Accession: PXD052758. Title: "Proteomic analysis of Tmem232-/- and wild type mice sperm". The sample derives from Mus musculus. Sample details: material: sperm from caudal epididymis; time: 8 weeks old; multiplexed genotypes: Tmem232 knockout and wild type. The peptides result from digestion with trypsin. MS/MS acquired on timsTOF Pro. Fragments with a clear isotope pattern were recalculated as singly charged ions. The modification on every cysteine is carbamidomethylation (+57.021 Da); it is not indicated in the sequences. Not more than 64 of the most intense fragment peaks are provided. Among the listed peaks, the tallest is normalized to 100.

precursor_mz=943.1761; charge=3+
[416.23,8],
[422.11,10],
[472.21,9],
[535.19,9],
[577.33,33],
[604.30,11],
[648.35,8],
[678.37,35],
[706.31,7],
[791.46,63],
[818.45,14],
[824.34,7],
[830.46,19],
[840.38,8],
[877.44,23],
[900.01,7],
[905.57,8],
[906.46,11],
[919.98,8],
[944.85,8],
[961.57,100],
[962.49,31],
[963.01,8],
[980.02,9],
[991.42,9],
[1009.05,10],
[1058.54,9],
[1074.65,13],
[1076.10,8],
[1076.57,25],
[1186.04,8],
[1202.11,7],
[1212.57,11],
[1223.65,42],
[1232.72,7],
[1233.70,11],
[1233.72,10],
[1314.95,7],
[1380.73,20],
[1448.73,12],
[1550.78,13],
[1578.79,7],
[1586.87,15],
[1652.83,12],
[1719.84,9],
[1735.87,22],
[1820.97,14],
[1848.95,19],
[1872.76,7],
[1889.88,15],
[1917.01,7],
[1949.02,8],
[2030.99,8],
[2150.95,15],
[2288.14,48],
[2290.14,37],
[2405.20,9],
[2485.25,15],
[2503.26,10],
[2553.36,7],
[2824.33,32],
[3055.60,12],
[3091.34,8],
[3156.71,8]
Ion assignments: 577.33 is y5+ | 678.37 is y6+ +T | 791.46 is y7+ +I | 961.57 is y9+ +GI | 1074.65 is y10+ +L | 1232.72 is y12+ +GT | 906.46 is b9+ | 1076.57 is b11+ +GL | 1223.65 is b12+ +F | 1652.83 is b17+ | 877.44 is b18++ +T | 962.49 is b20++ +LG | 1586.87 is y16-H2O+ | 1578.79 is b16-NH3+ | 1735.87 is b18-H2O+ | 1848.95 is b19-H2O+ | 1233.72 is y12+ isotope
Best hit: KSAAGYNLTGLFVGSEGTLGIITSTTLR
Confidence: highly likely, 90%
Modified residues: none
Precursor error: -2.2 ppm
Matched intensity: 46%
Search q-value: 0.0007
Organism: Mus musculus
Observed mass: 2826.506 Da